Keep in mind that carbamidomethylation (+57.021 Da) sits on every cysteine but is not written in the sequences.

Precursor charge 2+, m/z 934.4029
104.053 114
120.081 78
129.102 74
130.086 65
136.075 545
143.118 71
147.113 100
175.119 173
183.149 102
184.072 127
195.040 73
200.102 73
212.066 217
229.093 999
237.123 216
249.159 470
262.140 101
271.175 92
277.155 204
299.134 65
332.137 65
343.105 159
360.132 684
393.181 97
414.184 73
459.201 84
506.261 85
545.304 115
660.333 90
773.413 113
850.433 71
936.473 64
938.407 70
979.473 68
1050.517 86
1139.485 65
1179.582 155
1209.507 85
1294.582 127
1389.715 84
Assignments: 147.11 [y1+], 262.14 [y2+], 393.18 [y3+], 506.26 [y4+], 938.41 [y8+], 1209.51 [y11+], 229.09 [b2+], 360.13 [b3+], 459.20 [b4+], 129.10 [y1-H2O+], 130.09 [y1-NH3+], 212.07 [b2-NH3+], 343.11 [b3-NH3+], 332.14 [a3+], 104.05 [immonium M]
Candidate: NNMVEAAAESSEELMDK (near certain)
Modified residues: none
Monoisotopic mass: 1866.7975 Da
Explained intensity: 47%
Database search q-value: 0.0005
Observed mass: 1866.791 Da
Order taken from the database: E5-A6, A7-E9, S10-E13

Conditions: The digestion used trypsin. Fragmentation by HCD; spectra measured on Q Exactive.